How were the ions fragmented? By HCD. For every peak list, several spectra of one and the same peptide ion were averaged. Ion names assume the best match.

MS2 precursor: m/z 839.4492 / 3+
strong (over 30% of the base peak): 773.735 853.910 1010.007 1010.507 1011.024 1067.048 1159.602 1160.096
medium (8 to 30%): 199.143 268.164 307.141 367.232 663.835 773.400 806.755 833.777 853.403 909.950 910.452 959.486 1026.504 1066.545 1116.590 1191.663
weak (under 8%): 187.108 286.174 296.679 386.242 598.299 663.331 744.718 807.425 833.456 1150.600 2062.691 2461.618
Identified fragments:
m/z 187.108: int VS
m/z 199.143: b2+
m/z 268.164: b3-H2O+
m/z 286.174: b3+
m/z 307.141: y2+
m/z 367.232: b4-H2O+
m/z 598.299: y4+
m/z 663.331: y10++
m/z 663.835: y10++ isotope
m/z 773.400: y19+++
m/z 773.735: y19+++ isotope
m/z 833.456: precursor-H2O+++
m/z 833.777: precursor-NH3+++
m/z 853.403: y13++
m/z 853.910: y13++ isotope
m/z 909.950: y14++
m/z 910.452: y14++ isotope
m/z 959.486: y15++
m/z 1010.007: y16++
m/z 1010.507: y16++ isotope
m/z 1011.024: y16++ 2nd isotope
m/z 1026.504: y8+
m/z 1066.545: y17++
m/z 1067.048: y17++ isotope
m/z 1150.600: y19-H2O++
m/z 1159.602: y19++
m/z 1160.096: y19++ isotope
m/z 1191.663: b11+
First choice: VVSVLTVLHQDWLNGKEYKC[Carbamidomethyl]K (prob. 99%)
Elemental formula: C114H182N30O32S; Theoretical neutral mass: 2515.3257 Da; Bonds covered: 11 of 20